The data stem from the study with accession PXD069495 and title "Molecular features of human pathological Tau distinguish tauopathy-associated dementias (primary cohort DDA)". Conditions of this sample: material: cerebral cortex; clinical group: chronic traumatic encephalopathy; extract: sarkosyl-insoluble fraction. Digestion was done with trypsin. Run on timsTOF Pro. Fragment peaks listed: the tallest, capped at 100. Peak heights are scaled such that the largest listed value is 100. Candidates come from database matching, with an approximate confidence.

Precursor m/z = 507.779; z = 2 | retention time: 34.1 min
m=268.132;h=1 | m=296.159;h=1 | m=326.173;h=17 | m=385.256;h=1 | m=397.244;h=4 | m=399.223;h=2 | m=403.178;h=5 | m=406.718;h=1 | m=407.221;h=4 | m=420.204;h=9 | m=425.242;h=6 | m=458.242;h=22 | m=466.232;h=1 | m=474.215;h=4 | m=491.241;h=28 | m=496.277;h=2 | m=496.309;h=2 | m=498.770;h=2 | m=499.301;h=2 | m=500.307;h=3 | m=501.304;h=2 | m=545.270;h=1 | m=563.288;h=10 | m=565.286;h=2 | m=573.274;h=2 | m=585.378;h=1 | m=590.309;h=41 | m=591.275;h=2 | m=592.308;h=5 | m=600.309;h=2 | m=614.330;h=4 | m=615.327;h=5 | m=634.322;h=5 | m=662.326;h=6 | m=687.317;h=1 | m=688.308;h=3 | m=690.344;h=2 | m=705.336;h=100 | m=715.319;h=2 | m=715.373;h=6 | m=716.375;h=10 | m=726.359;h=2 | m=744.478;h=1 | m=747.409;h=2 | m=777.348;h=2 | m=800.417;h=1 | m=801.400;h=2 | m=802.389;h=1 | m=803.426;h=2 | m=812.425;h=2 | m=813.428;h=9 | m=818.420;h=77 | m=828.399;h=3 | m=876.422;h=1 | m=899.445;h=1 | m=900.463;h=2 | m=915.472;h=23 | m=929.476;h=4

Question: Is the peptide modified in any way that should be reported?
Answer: Yes, it is modified: propionamide on C7.

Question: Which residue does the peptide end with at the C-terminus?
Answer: Arginine, symbol R.

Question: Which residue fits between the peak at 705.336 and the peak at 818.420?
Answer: Spacing 113.084 -> leucine or isoleucine (L/I), residue mass 113.084.

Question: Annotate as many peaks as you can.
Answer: {"y3 +C(pam)AR": 420.204, "y4 +A": 491.241, "y5 +V": 590.309, "y6 +D": 705.336, "y7 +L": 818.420, "y8 +P": 915.472, "y8++": 458.242, "b4": 425.242, "y3-NH3": 403.178, "y4-NH3": 474.215, "y6-NH3": 688.308, "y7-H2O": 800.417, "y7-NH3": 801.400, "a4": 397.244, "p-H2O++": 498.770, "int(PLD)": 326.173, "int(PLDVA)": 496.277}

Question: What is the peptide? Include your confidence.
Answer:
  VPLDVAC(pam)AR | 99%
Apparently also in the isolation window: LSPTDNLPR (2+), giving y3 385.256, b4 399.223, y4 499.301, y5 614.330, y6 715.373, y7 812.425